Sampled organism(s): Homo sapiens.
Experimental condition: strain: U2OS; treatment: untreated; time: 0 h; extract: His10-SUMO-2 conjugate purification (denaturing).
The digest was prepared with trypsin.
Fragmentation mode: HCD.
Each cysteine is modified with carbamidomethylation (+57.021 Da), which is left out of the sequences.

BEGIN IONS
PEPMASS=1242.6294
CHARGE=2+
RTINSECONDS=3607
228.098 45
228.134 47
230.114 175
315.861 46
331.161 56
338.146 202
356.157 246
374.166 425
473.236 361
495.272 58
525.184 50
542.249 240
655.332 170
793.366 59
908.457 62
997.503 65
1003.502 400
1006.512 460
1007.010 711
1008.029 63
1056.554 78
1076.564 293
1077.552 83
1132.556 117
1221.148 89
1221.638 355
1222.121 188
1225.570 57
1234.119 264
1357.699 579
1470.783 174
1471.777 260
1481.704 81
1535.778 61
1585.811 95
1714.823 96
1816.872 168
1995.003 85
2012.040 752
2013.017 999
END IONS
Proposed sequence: [+43.0058]-TTQVPVTEDLPKEPLGSTNSEAK, probability 90%
Mods: carbamylation on the N-terminus; Error: +2.1 ppm; Matched intensity: 67%; Bond coverage: 10 of 22; Organism: Homo sapiens; Observed mass: 2483.244 Da; Residues the ladder does not order: T1-Q3, P5-V6, P11-K12, P14-L15, G16-K23
Labelled peaks: 228.098 b2-H2O | 228.134 int. QV | 230.114 int. TQ | 356.157 b3-H2O | 374.166 b3 | 473.236 b4 | 542.249 int. PVTED | 655.332 int. PVTEDL | 793.366 y8 | 908.457 y17++ | 997.503 y19-H2O++ | 1003.502 y10 | 1006.512 y19++ | 1007.010 y19++ isotope | 1132.556 y11 | 1234.119 parent-NH3++ | 1357.699 y13 | 1470.783 y14 | 1471.777 y14 isotope | 1585.811 y15 | 1714.823 y16 | 1995.003 y19-NH3 | 2012.040 y19